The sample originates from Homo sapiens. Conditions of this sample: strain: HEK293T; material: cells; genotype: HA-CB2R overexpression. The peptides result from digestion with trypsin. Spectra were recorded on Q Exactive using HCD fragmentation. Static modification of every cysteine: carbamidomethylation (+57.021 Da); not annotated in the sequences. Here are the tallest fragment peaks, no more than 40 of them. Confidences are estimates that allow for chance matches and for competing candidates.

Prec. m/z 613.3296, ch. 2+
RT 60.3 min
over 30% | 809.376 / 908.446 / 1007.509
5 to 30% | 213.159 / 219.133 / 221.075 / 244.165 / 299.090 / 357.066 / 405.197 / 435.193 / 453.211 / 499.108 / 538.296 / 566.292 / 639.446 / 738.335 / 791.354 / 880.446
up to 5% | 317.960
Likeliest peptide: DLSHIGDAVVIS
Estimated confidence: 99%
Mods: none
Precursor error: +7.9 ppm
Cleavages seen: 6 of 11
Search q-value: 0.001
Protein: Proliferating cell nuclear antigen (PCNA, P12004)
Protein's organism: Homo sapiens
Specificity: one end was not made by the enzyme
Assigned peaks: 213.16 -> int VI, 219.13 -> y2, 405.20 -> b8++, 435.19 -> b4-H2O, 453.21 -> b4, 538.30 -> a5, 566.29 -> b5, 738.34 -> b7, 809.38 -> b8, 880.45 -> a9, 908.45 -> b9, 1007.51 -> b10